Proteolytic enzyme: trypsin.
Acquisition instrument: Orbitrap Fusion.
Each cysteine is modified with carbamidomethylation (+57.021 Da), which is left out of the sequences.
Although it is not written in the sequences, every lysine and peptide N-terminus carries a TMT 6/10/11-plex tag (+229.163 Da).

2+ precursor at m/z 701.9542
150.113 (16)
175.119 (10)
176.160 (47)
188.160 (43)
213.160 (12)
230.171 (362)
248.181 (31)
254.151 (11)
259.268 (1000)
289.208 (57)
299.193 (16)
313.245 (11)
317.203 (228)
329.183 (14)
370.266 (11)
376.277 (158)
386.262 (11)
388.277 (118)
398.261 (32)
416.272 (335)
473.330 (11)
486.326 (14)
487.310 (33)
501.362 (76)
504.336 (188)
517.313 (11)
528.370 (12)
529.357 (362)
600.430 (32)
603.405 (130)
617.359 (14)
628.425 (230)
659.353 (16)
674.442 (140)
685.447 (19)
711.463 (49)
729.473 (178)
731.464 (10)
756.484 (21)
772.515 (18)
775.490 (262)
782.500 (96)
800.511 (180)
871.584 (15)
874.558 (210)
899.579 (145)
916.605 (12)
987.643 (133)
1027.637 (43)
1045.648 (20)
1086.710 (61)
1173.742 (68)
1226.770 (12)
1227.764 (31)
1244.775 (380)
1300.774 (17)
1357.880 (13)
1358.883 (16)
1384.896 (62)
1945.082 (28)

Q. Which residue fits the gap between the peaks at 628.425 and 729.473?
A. The step is 101.048; threonine (T) has residue mass 101.048 and matches it.

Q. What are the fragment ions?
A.
whole tag	230.171
b3	529.357
b2	416.272
y5	775.490
b4	628.425
b1	317.203
y6	874.558
y2	504.336
b6	800.511
b5	729.473
y1	376.277
b7	899.579
y4	674.442
y7	987.643
y3	603.405
a2	388.277
b6-H2O	782.500
a3	501.362
y8	1086.710
a1	289.208
b5-H2O	711.463
b8	1027.637
y2-NH3	487.310
b2-H2O	398.261
a4	600.430
a6	772.515
a7	871.584
y2-H2O	486.326
int(VI)	213.160

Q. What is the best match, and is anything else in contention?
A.
1) SVIVTAVQK [confident]

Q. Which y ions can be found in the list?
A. y1, y2, y3, y4, y5, y6, y7 and y8.